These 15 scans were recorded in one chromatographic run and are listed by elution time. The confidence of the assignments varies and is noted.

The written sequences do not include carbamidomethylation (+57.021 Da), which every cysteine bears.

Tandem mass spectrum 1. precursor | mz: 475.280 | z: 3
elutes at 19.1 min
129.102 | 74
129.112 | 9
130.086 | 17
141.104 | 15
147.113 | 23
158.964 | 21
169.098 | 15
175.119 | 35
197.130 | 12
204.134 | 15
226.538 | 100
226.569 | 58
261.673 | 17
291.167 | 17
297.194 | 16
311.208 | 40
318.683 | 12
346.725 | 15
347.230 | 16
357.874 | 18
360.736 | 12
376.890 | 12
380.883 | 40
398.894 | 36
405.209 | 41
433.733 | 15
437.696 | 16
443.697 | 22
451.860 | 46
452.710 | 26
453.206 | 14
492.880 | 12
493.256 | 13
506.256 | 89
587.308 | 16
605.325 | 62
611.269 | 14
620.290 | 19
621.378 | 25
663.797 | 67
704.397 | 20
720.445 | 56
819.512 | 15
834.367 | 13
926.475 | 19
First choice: APQKPVVVVTGGSGK
Probability correct: 0.99
Runners-up: none
Fragment matches: y1 at 147.113 | y2 at 204.134 | y3 at 291.167 | y5 at 405.209 | y6 at 506.256 | y7 at 605.325 | y8 at 704.397 | b2 at 169.098 | b6 at 621.378 | b7 at 720.445 | b8 at 819.512 | y1-H2O at 129.102 | y1-NH3 at 130.086 | y7-H2O at 587.308 | a2 at 141.104

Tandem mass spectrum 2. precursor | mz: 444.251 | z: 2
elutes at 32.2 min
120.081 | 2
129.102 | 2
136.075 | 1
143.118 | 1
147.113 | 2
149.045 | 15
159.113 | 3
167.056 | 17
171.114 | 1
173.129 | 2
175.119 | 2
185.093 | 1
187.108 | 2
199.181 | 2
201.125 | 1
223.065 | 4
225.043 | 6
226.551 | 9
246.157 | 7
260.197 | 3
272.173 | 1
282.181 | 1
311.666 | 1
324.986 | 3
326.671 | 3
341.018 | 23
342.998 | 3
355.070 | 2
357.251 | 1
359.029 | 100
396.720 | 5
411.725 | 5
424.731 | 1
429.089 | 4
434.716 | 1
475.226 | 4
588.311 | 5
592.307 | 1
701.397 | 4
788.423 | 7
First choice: VSLLNDAR
Probability correct: 0.70
Runners-up: VSLINDAR - 0.20
Fragment matches, taking the likeliest candidate: y1 at 175.119 | y2 at 246.157 | y4 at 475.226 | y5 at 588.311 | y6 at 701.397 | y7 at 788.423 | b2 at 187.108 | b3-H2O at 282.181 | a2 at 159.113

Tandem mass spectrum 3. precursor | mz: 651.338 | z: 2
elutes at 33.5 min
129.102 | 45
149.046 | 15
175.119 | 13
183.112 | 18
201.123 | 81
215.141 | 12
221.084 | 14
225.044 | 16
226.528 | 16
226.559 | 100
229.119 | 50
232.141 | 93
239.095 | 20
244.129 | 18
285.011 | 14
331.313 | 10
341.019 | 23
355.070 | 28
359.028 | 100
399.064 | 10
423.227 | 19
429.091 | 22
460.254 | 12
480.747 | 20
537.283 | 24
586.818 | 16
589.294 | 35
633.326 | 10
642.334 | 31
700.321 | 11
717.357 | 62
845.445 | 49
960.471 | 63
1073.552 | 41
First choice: EVLDKQELDGR
Probability correct: 0.99
Runners-up: none
Fragment matches: y1 at 175.119 | y2 at 232.141 | y4 at 460.254 | y5 at 589.294 | y6 at 717.357 | y7 at 845.445 | y7 2+ at 423.227 | y8 at 960.471 | y8 2+ at 480.747 | y9 at 1073.552 | y9 2+ at 537.283 | y10 2+ at 586.818 | b2 at 229.119 | y6-NH3 at 700.321 | a2 at 201.123 | p-H2O 2+ at 642.334 | internal DK at 244.129

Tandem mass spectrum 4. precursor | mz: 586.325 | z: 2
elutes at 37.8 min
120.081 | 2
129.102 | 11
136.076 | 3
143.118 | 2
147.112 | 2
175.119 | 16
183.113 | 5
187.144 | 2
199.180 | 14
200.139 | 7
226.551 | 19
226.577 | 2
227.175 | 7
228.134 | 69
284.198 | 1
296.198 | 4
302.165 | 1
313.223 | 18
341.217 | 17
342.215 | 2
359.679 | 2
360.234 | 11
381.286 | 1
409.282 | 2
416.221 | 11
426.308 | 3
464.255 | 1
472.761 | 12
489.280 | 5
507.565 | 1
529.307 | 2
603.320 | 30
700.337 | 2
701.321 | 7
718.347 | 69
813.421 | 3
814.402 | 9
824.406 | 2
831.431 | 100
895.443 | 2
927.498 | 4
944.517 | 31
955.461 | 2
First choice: GGLLLDNEGKR
Probability correct: 0.99
Runners-up: none
Fragment matches: y1 at 175.119 | y3 at 360.234 | y4 at 489.280 | y5 at 603.320 | y5 2+ at 302.165 | y6 at 718.347 | y6 2+ at 359.679 | y7 at 831.431 | y7 2+ at 416.221 | y8 at 944.517 | y8 2+ at 472.761 | y9 2+ at 529.307 | b3 at 228.134 | b4 at 341.217 | y6-H2O at 700.337 | y6-NH3 at 701.321 | y7-H2O at 813.421 | y7-NH3 at 814.402 | y8-NH3 at 927.498 | y8-NH3 2+ at 464.255 | a3 at 200.139 | a4 at 313.223 | internal LL-CO at 199.180 | internal LL at 227.175 | internal GLL at 284.198

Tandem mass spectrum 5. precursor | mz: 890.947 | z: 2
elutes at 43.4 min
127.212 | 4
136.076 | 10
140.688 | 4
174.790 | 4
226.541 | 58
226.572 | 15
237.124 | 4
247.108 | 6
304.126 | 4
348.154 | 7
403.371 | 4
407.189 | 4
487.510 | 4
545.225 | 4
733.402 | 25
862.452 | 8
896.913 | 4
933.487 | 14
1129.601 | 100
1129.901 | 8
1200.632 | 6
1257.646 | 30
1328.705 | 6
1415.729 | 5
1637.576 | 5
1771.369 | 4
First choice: YTTSAGAPVAEPYAVQR
Probability correct: 0.99
Runners-up: none
Fragment matches: y6 at 733.402 | y7 at 862.452 | y8 at 933.487 | y10 at 1129.601 | y11 at 1200.632 | y12 at 1257.646 | y13 at 1328.705 | y14 at 1415.729 | b2-H2O at 247.108 | b3-H2O at 348.154 | a2 at 237.124 | immonium Y at 136.076

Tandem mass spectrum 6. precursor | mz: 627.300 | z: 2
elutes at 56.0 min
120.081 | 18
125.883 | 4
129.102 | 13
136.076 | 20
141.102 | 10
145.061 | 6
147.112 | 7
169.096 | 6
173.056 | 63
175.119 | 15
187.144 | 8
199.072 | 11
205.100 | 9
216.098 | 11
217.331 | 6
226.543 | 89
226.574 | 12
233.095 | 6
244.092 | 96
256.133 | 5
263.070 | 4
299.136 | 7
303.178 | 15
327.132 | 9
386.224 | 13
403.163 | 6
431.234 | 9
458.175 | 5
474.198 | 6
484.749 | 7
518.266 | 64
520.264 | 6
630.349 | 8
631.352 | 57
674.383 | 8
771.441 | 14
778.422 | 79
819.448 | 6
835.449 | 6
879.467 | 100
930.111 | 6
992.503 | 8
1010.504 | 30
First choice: DGAMTFISQGAR
Probability correct: 0.99
Runners-up: none
Fragment matches: y1 at 175.119 | y3 at 303.178 | y4 at 431.234 | y5 at 518.266 | y6 at 631.352 | y7 at 778.422 | y8 at 879.467 | y9 at 1010.504 | b2 at 173.056 | b3 at 244.092 | y9-H2O at 992.503 | a2 at 145.061 | a3 at 216.098 | internal MT-CO at 205.100 | internal MT at 233.095 | immonium F at 120.081

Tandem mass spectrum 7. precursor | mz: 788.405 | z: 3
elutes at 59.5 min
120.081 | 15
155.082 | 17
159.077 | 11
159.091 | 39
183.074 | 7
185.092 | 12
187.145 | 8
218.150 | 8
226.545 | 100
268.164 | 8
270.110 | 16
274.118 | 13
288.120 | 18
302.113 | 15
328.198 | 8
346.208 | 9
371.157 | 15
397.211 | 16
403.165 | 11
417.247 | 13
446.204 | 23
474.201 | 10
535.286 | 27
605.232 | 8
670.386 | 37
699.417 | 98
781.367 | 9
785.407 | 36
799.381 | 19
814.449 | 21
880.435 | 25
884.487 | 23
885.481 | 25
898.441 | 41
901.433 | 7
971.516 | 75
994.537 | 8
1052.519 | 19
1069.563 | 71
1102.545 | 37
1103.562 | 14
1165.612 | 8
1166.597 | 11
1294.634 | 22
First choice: AAFSPSHTVPGIEPSADPVLQSR
Probability correct: 0.90
Runners-up: none
Fragment matches: y6 at 699.417 | y7 at 814.449 | y8 at 885.481 | y10 at 1069.563 | y10 2+ at 535.286 | b8 at 799.381 | b9 at 898.441 | b11 at 1052.519 | b12 at 1165.612 | b13 at 1294.634 | y21-NH3 2+ at 1102.545 | b8-H2O at 781.367 | b9-H2O at 880.435 | internal PG at 155.082 | internal SA at 159.077 | internal SP at 185.092 | internal PGI at 268.164 | internal PSAD at 371.157 | internal PGIE at 397.211 | immonium F at 120.081

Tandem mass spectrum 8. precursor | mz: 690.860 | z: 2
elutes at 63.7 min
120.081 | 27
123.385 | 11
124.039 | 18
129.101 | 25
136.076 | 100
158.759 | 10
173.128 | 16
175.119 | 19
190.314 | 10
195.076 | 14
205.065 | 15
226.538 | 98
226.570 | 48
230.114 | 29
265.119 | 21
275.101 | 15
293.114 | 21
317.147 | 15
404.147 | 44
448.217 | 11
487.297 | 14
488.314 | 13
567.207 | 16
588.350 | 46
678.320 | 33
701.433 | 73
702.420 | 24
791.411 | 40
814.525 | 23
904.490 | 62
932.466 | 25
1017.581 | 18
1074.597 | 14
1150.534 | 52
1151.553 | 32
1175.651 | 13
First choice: GM[+15.9949]TGIIIELCTR isolated at M+1
Probability correct: 0.99
Runners-up: none
Fragment matches: y1 at 175.119 | y5 at 678.320 | y6 at 791.411 | y7 at 904.490 | y8 at 1017.581 | y9 at 1074.597 | y10 at 1175.651 | b2 at 205.065

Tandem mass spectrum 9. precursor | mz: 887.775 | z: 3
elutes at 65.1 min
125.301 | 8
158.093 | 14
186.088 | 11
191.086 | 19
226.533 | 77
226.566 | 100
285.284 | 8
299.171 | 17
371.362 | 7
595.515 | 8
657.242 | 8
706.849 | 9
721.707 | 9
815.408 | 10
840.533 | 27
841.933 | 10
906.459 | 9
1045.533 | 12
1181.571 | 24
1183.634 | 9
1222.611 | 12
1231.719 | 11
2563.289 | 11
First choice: NALPPVTTHNMADDNNDPILTQIR isolated at M+1
Probability correct: 0.60
Runners-up: none
Fragment matches: y7 at 840.533 | y10 at 1183.634 | y21 2+ at 1181.571 | b2 at 186.088 | b3 at 299.171 | b10 at 1045.533 | a2 at 158.093

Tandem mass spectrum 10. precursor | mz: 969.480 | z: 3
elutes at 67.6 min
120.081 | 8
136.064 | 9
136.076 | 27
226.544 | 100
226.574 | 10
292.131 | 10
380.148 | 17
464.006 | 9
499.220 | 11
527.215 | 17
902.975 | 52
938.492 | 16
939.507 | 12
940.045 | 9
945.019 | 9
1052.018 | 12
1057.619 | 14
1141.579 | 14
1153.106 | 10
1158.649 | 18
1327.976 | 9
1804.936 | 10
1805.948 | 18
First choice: YTDFVYQNAPGTYEVTSPTNKIE[+14.0157]VR
Probability correct: 0.20
Runners-up: YTDFVYQNAPGTYEVTSPTNK[+14.0157]IEVR - 0.10
Fragment matches, taking the likeliest candidate: y9 at 1057.619 | y10 at 1158.649 | y16 at 1804.936 | y16 2+ at 902.975 | y17 2+ at 938.492 | b3 at 380.148 | b4 at 527.215 | a4 at 499.220 | internal YQ at 292.131 | immonium F at 120.081 | immonium Y at 136.076 | y16 13C at 1805.948

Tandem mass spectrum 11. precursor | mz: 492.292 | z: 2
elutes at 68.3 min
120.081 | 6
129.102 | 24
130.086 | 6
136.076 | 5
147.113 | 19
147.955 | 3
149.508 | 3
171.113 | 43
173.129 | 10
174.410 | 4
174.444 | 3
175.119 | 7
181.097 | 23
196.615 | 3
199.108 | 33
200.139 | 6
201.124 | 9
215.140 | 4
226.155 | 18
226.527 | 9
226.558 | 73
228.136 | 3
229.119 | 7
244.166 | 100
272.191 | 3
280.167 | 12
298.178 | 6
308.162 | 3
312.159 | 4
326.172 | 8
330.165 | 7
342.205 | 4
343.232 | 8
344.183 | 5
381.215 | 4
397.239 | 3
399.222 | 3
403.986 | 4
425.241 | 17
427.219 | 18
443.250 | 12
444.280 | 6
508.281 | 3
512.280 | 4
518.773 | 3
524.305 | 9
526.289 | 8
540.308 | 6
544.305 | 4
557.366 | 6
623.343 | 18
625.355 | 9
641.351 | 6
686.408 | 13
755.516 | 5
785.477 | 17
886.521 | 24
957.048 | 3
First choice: PTVEITVPK
Probability correct: 0.99
Runners-up: none
Fragment matches: y1 at 147.113 | y2 at 244.166 | y3 at 343.232 | y4 at 444.280 | y5 at 557.366 | y6 at 686.408 | y7 at 785.477 | y8 at 886.521 | b2 at 199.108 | b3 at 298.178 | b4 at 427.219 | b5 at 540.308 | b6 at 641.351 | y1-H2O at 129.102 | y1-NH3 at 130.086 | y2-H2O at 226.155 | b2-H2O at 181.097 | b3-H2O at 280.167 | b6-H2O at 623.343 | a2 at 171.113 | a4 at 399.222 | internal TV-CO at 173.129 | internal TV at 201.124 | internal IT at 215.140 | internal VE at 229.119 | internal EIT-H2O at 326.172 | internal TVE at 330.165 | internal VEI at 342.205 | internal EIT at 344.183 | internal TVEI at 443.250

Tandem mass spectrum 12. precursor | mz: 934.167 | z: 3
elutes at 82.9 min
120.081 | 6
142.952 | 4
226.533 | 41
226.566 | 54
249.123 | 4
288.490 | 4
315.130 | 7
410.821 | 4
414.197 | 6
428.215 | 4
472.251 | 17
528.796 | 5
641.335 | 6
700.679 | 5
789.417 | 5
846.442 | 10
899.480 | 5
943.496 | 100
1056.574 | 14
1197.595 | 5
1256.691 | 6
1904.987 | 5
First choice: VDAGAINQLKGETFPSILPGGQVTTQR isolated at M+3
Probability correct: 0.50
Runners-up: VDAGAIN[+0.9840]QLKGETFPSILPGGQVTTQR isolated at M+2 - 0.30; VDAGAINQ[+0.9840]LKGETFPSILPGGQVTTQR isolated at M+2 - 0.10
Fragment matches, taking the likeliest candidate: y7 at 789.417 | y8 at 846.442 | y9 at 943.496 | y9 2+ at 472.251 | y10 at 1056.574 | y10 2+ at 528.796 | y12 at 1256.691 | b5 at 414.197 | internal TF at 249.123 | internal DAGA at 315.130 | immonium F at 120.081

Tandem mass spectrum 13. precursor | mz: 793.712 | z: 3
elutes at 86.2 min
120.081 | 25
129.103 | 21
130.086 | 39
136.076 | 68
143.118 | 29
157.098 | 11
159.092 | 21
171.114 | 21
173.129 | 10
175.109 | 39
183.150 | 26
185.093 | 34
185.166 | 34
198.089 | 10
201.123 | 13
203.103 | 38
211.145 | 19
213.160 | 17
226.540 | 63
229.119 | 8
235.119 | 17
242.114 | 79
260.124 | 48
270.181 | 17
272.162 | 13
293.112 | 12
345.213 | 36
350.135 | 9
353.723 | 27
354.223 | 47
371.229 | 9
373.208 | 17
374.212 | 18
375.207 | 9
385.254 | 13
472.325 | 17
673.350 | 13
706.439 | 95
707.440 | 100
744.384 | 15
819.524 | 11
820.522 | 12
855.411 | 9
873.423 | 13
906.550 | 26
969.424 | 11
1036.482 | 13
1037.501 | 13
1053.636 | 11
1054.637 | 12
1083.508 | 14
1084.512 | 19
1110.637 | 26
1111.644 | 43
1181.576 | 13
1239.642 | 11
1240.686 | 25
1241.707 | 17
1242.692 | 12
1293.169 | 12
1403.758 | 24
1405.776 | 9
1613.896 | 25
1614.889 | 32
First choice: EKLEEVWNQWYEACGAPRL isolated at M+1
Probability correct: 0.75
Runners-up: none
Fragment matches: y3 at 385.254 | y6 at 673.350 | y7 at 744.384 | y8 at 873.423 | y9 at 1036.482 | b3 at 371.229 | y8-H2O at 855.411 | immonium Y at 136.076 | immonium W at 159.092

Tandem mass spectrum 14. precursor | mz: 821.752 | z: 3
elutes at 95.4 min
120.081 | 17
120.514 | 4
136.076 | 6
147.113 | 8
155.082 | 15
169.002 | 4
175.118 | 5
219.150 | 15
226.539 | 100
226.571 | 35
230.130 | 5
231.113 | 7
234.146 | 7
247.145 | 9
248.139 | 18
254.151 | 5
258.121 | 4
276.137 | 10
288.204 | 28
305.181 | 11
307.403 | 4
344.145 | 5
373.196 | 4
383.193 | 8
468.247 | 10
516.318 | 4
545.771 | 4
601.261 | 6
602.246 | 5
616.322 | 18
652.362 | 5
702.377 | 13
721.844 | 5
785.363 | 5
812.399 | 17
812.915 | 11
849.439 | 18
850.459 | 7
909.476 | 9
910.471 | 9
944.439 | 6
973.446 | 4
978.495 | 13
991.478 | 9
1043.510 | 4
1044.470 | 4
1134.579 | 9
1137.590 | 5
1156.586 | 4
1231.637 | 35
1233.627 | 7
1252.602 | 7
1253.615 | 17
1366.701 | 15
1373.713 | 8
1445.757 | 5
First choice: FVAESTLENVAAPGVEFGELDLR
Probability correct: 0.99
Runners-up: none
Fragment matches: y1 at 175.118 | y2 at 288.204 | y4 at 516.318 | y6 at 702.377 | y7 at 849.439 | y8 at 978.495 | y10 at 1134.579 | y11 at 1231.637 | y11 2+ at 616.322 | y13 at 1373.713 | b2 at 247.145 | b9 at 991.478 | a2 at 219.150 | internal PGV at 254.151 | internal PGVE at 383.193 | immonium F at 120.081

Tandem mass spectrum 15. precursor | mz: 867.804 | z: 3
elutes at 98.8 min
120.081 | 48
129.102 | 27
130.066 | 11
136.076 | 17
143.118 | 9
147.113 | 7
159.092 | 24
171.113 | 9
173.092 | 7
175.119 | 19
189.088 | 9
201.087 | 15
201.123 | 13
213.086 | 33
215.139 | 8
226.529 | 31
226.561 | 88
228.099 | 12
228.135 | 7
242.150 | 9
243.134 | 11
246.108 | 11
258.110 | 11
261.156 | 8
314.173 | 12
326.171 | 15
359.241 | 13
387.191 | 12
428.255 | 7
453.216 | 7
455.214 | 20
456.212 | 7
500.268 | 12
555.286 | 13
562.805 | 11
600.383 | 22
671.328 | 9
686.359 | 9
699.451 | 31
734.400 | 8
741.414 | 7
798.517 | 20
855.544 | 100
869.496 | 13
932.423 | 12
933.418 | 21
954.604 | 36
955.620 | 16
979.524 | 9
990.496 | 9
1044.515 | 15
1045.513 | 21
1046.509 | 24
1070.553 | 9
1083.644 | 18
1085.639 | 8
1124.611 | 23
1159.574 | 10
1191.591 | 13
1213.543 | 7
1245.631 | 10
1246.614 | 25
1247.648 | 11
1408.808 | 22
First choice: TGLDISVTQEFPDLEVGVVQLALR isolated at M+2
Probability correct: 0.98
Runners-up: none
Fragment matches: y1 at 175.119 | y3 at 359.241 | y5 at 600.383 | y6 at 699.451 | y7 at 798.517 | y8 at 855.544 | y9 at 954.604 | y10 at 1083.644 | y13 at 1408.808 | b4 at 387.191 | b5 at 500.268 | b7 at 686.359 | b10 at 1044.515 | b11 at 1191.591 | internal PDL at 326.171 | internal PDLE at 455.214 | immonium F at 120.081 | b10 13C at 1045.513 | b10 13C2 at 1046.509

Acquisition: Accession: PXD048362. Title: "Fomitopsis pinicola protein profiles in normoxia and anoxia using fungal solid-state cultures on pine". The specimen is from Fomitopsis pinicola. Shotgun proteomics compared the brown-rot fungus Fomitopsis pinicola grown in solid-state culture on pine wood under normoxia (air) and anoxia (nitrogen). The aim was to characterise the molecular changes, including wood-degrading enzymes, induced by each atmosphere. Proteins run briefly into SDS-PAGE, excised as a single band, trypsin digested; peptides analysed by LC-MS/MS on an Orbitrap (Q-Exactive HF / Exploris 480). Digestion enzyme: trypsin. Note that the instrument was Orbitrap Exploris 480.